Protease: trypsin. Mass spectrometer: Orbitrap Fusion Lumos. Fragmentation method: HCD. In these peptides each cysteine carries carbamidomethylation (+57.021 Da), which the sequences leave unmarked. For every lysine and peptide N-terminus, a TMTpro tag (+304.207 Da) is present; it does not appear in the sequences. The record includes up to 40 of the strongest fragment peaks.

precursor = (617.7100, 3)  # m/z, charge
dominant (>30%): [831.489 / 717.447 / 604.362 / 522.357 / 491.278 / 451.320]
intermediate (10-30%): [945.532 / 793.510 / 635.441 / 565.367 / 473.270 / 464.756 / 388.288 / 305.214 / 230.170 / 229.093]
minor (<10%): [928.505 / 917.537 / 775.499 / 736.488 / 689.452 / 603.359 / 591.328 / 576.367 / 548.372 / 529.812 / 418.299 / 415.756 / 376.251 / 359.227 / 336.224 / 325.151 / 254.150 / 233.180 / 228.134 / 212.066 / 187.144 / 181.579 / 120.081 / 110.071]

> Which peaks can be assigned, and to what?
451.320 is y1; 522.357 is y2; 635.441 is y3; 736.488 is y4; 793.510 is y5; 376.251 is b1; 491.278 is b2; 604.362 is b3; 717.447 is b4; 831.489 is b5; 945.532 is b6; 775.499 is y5-H2O; 473.270 is b2-H2O; 928.505 is b6-NH3; 576.367 is a3; 689.452 is a4; 917.537 is a6; 228.134 is int(IN); 229.093 is int(NN); 305.214 is tag ion

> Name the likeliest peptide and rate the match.
ADLINNLGTIAK, high, 99%

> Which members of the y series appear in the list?
y1, y2, y3, y4 and y5.